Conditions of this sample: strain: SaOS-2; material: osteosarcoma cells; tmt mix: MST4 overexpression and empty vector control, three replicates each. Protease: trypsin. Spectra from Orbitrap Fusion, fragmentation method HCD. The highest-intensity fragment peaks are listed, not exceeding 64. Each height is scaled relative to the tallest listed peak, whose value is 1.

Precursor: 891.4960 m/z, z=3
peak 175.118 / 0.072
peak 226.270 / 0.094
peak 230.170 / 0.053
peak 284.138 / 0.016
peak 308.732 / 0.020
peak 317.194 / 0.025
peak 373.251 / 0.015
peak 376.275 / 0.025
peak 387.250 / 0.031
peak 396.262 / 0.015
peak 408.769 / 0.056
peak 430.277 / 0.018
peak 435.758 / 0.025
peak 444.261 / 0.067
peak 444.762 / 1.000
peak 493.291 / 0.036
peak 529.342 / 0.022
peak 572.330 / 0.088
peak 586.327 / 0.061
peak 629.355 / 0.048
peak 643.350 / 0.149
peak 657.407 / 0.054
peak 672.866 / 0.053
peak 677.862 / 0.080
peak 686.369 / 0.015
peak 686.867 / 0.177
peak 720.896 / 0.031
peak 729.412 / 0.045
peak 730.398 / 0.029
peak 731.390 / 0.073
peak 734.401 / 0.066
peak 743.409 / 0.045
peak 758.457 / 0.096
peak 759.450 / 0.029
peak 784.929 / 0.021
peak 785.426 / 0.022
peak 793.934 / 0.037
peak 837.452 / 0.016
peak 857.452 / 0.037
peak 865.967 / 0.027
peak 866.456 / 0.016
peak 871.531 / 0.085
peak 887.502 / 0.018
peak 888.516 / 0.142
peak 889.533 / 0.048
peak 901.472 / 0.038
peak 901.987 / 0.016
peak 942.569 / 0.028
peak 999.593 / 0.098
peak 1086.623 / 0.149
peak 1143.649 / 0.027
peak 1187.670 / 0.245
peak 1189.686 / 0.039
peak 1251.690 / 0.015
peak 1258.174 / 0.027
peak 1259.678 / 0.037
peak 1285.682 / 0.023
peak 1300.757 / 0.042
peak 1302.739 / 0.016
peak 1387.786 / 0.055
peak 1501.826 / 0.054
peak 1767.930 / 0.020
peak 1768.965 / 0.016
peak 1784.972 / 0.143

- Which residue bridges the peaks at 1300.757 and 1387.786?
  The separation is 87.029, consistent with serine (S) at residue mass 87.032.

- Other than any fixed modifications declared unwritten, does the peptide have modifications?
  Yes. The peptide carries the following: a TMT 6/10/11-plex tag on the N-terminus and a TMT 6/10/11-plex tag on K2.

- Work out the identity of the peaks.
  y1 at 175.12, y3 at 317.19, y4 at 430.28, y5 at 529.34, y7 at 657.41, y8 at 758.46, y9 at 871.53, y10 at 942.57, y11 at 999.59, y12 at 1086.62, y13 at 1187.67, y14 at 1300.76, y15 at 1387.79, y16 at 1501.83, y18 at 1784.97, b3++ at 387.25, b4 at 888.52, b4++ at 444.76, b5++ at 493.29, b6++ at 586.33, b7 at 1285.68, b7++ at 643.35, b8++ at 686.87, b9++ at 743.41, b10++ at 793.93, b11++ at 837.45, b12++ at 865.97, b13++ at 901.47, y18-NH3 at 1767.93, b4-H2O++ at 435.76, b8-H2O++ at 677.86, b9-H2O++ at 734.40, b10-H2O++ at 784.93, b10-NH3++ at 785.43, b12-NH3++ at 857.45, int. PW at 284.14, tag ion at 230.17

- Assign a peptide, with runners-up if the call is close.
  * (+229.16)-GK(+229.16)EDPWNSITSGALTGAVLAAR 99%

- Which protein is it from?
  Mitochondrial import inner membrane translocase subunit Tim17-B (TIMM17B, O60830), residues 85 to 106.

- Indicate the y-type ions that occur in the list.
  y1, y3, y4, y5, y7, y8, y9, y10, y11, y12, y13, y14, y15, y16 and y18.

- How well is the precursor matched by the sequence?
  The deviation from the calculated m/z of 891.4972 is -1.4 ppm.